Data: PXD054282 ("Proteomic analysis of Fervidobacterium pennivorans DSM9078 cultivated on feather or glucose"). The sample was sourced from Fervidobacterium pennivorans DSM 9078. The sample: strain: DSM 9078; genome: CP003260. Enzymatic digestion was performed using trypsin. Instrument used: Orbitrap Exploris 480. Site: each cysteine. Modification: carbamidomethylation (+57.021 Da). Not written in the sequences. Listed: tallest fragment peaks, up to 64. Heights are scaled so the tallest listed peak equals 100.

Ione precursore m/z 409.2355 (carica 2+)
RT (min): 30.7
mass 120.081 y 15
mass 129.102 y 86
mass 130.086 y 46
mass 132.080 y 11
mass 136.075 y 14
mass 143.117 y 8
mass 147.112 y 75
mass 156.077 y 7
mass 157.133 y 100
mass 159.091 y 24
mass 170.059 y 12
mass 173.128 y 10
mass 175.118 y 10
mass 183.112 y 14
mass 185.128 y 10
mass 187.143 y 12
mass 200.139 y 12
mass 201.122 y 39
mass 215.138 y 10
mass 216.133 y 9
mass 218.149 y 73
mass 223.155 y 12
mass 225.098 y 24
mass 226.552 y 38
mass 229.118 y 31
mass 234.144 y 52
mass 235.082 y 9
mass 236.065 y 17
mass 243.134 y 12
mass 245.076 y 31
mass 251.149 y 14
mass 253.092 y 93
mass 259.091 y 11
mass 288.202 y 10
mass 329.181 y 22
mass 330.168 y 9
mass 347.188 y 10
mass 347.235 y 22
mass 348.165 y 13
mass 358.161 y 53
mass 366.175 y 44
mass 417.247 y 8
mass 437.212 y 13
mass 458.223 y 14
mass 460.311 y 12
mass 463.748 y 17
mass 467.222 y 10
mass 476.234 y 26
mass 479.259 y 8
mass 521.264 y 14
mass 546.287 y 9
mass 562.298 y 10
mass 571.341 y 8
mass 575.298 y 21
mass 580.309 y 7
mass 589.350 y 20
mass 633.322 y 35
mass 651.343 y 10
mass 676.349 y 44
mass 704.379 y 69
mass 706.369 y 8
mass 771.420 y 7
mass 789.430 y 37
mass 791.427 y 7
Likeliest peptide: LDEIISK
Assignment confidence: 0.45
Other candidates: LDEILSK 0.45; IDEIISK 0.05
Explained peaks, taking the likeliest candidate:
* 129.102 = y1-H2O
* 130.086 = y1-NH3
* 147.112 = y1
* 201.122 = a2
* 216.133 = y2-H2O
* 229.118 = b2
* 234.144 = y2
* 330.168 = a3
* 358.161 = b3
* 460.311 = y4
* 571.341 = y5-H2O
* 589.350 = y5
* 704.379 = y6
Probably co-isolated: ALDHLTVEEAK, 3+, precursor 409.22. Ions: b2 185.128, y2 218.149, y3 347.188, b4 437.212, y4 476.234, y5 575.298, b6 651.343, y6 676.349, y7 789.430